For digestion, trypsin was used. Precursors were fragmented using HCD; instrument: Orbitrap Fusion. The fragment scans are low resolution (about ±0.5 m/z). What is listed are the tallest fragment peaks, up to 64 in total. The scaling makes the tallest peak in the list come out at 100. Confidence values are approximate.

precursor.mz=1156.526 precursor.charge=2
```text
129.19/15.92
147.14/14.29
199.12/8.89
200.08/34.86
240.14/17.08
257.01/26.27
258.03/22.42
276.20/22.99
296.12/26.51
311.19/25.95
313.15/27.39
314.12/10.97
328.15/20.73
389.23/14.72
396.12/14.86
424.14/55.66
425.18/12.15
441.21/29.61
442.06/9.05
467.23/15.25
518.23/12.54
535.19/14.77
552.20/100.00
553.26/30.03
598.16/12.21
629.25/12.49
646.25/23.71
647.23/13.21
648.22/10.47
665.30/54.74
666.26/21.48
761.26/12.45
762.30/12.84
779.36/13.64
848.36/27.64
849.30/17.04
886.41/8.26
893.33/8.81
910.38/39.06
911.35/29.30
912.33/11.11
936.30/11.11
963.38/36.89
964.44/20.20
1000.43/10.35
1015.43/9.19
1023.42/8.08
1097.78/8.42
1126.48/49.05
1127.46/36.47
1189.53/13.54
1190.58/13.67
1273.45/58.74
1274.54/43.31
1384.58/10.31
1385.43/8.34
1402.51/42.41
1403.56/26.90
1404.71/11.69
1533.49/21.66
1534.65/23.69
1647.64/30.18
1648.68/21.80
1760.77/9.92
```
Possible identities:
  [Gln->pyro-Glu]-QLAQQLNMEFYDSDQEIEK: 0.99
Modified residues: cyclisation to pyroglutamate on the N-terminus; Formula: C100H150N24O37S; Calculated monoisotopic mass: 2311.0314 Da; Share of listed intensity explained: 70%; Cleavages seen: 15 of 18; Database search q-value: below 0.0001; Order not fixed by the main ion series: Q1-A3, S13-D14
Fragment annotation: y1+ (147.14) | y2+ (276.20) | b3+ (296.12) | y3+ (389.23) | a4+ (396.12) | b4+ (424.14) | b4+ M+1 (425.18) | y4+ (518.23) | b5-NH3+ (535.19) | b5+ (552.20) | b5+ M+1 (553.26) | y5-NH3+ (629.25) | y5+ (646.25) | b6+ (665.30) | b6+ M+1 (666.26) | y6+ or b7-H2O+ (761.26) | b7-NH3+ (762.30) | b7+ (779.36) | y7+ (848.36) | y7+ M+1 (849.30) | b8-NH3+ (893.33) | b8+ (910.38) | b8+ M+1 (911.35) | y8+ (963.38) | y8+ M+1 (964.44) | y9+ (1126.48) | y9+ M+1 (1127.46) | y10+ (1273.45) | y10+ M+1 (1274.54) | y11-H2O+ (1384.58) | y11-H2O+ M+1 (1385.43) | y11+ (1402.51) | y11+ M+1 (1403.56) | y12+ (1533.49) | b13-NH3+ (1534.65) | y13+ (1647.64) | y14+ (1760.77)